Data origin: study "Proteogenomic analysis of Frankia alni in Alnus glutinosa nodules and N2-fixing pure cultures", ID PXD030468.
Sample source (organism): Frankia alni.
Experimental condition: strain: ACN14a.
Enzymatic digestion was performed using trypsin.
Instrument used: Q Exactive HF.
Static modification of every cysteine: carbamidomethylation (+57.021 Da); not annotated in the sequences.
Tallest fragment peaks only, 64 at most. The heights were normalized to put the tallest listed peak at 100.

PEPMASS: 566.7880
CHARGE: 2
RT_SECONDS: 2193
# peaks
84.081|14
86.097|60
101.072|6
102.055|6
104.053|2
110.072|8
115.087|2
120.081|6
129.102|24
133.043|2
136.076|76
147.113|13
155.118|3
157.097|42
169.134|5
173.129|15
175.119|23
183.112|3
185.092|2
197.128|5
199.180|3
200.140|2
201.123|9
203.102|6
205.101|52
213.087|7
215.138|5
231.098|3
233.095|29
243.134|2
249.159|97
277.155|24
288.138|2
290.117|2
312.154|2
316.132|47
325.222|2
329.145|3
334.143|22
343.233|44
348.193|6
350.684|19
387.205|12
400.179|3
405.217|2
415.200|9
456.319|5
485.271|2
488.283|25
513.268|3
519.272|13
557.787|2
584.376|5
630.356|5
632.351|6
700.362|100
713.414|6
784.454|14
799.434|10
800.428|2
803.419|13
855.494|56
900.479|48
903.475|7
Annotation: y6 (700.362) | immonium L/I (86.097) | a2 (205.101) | y8 (900.479) | b3-H2O (316.132) | b2 (233.095) | y4 (488.283) | y1 (175.119) | b3 (334.143) | y6++ (350.684) | TV-CO internal (173.129) | y7 (799.434) | TV internal (201.123) | b4-H2O (415.200) | PD internal (213.087) | immonium E (102.055) | VP internal (197.128) | VP-CO internal (169.134) | IE-CO internal (215.138) | TV-H2O internal (183.112) | PD-CO internal (185.092) | immonium M (104.053) | IE internal (243.134) | VPD internal (312.154) | p-H2O++ (557.787)
Best match: TMTVPDAIER, probability 99%
Monoisotopic mass: 1131.5594 Da
Precursor mass error: +1.8 ppm
Backbone bonds with an ion: 5 of 9
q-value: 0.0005
Organism: Frankia alni
Order not fixed by the main ion series: T1-M2, P5-D6, A7-E9